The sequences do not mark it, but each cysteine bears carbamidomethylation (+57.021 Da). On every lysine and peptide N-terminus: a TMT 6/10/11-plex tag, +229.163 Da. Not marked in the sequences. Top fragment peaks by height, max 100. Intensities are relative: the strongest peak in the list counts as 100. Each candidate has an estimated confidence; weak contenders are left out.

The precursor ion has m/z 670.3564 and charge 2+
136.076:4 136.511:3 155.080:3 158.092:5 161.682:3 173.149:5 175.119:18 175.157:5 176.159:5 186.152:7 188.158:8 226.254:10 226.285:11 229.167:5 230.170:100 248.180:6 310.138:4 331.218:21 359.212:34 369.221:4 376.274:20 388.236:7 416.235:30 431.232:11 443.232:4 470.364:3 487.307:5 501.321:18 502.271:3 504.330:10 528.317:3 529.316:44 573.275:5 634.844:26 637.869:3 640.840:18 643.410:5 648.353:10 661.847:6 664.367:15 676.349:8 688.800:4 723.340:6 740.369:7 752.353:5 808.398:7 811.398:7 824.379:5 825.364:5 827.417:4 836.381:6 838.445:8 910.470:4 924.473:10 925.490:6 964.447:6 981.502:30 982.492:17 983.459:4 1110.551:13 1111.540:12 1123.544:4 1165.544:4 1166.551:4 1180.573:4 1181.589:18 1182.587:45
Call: EGPYCQK 99%
Chemical formula: C53[13C]8H96N12[15N]2O17S | Monoisotopic mass: 1338.7008 Da | Explained intensity: 43%
Identified fragments:
136.076: Imm-Y
230.170: whole tag
331.218: a1
359.212: b1
376.274: y1
388.236: a2
416.235: b2
487.307: y2-17
504.330: y2
648.353: a4
661.847: parent-17^2+
664.367: y3
676.349: b4
827.417: y4
836.381: b5
924.473: y5
964.447: b6
981.502: y6

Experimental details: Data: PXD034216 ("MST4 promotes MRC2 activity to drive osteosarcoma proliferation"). Origin (species): Homo sapiens. Experimental condition: strain: SaOS-2; material: osteosarcoma cells; tmt mix: MST4 overexpression and empty vector control, three replicates each. The protease here was trypsin. The instrument in this experiment was Orbitrap Fusion; ions were fragmented by HCD.